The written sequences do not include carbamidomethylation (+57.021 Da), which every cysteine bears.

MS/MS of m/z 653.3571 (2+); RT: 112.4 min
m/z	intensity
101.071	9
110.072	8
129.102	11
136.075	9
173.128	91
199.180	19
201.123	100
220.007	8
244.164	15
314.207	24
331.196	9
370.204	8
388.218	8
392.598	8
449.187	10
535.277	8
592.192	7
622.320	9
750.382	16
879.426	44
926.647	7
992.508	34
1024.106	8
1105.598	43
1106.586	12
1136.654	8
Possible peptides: {"TVIIEQSFGSPK": "confident, 99%"}
Elemental formula: C59H96N14O19
Monoisotopic mass: 1304.6976 Da
Error: +1.6 ppm
Explained intensity: 80%
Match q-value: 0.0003
Precursor neutral mass: 1304.700 Da
Order not fixed by the main ion series: T1-V2, P11-K12
Fragment ions:
m/z 101.071: immonium Q
m/z 129.102: y1-18
m/z 173.128: a2
m/z 201.123: b2
m/z 244.164: y2
m/z 314.207: b3
m/z 331.196: y3
m/z 370.204: y4-18
m/z 388.218: y4
m/z 535.277: y5
m/z 622.320: y6
m/z 750.382: y7
m/z 879.426: y8
m/z 992.508: y9
m/z 1105.598: y10

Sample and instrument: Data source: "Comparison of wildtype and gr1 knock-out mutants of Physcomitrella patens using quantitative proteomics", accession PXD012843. Organism: Physcomitrium patens. Sample conditions: material: protonema; treatment: high light; time: 1 h; mixed genotypes: wild type background (plastid roGFP2 sensor line) and gr1 knockout. The protein sample was treated with trypsin for digestion. Peptides were fragmented with HCD and the spectra were recorded on Q Exactive.